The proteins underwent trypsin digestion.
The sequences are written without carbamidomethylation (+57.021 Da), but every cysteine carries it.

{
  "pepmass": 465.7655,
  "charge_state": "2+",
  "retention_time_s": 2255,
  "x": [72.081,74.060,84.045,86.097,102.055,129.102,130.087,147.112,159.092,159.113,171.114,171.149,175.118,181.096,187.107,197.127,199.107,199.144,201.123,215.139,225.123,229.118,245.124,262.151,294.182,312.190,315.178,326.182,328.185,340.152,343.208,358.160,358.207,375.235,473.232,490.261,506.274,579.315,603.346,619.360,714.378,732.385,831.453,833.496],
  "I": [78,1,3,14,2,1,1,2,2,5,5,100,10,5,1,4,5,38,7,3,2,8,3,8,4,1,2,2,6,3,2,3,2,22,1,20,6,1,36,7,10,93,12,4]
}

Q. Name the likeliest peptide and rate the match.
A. VVELDLSR
How sure: confident, 99%
Alternative assignments: none

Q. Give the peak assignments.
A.
171.149: a_2
732.385: y_6
72.081: imm V
199.144: b_2
603.346: y_5
375.235: y_3
490.261: y_4
86.097: imm L/I
831.453: y_7
175.118: y_1
714.378: y_6-18
229.118: int VE
262.151: y_2
201.123: int LS
328.185: b_3
358.160: int ELD
340.152: int ELD-18
245.124: y_2-17
84.045: imm E-18
102.055: imm E
358.207: y_3-17
473.232: y_4-17

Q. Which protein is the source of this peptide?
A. CAP-Gly domain-containing protein (SMACR_04634, A0A8S8ZZ14), residues 164 to 171.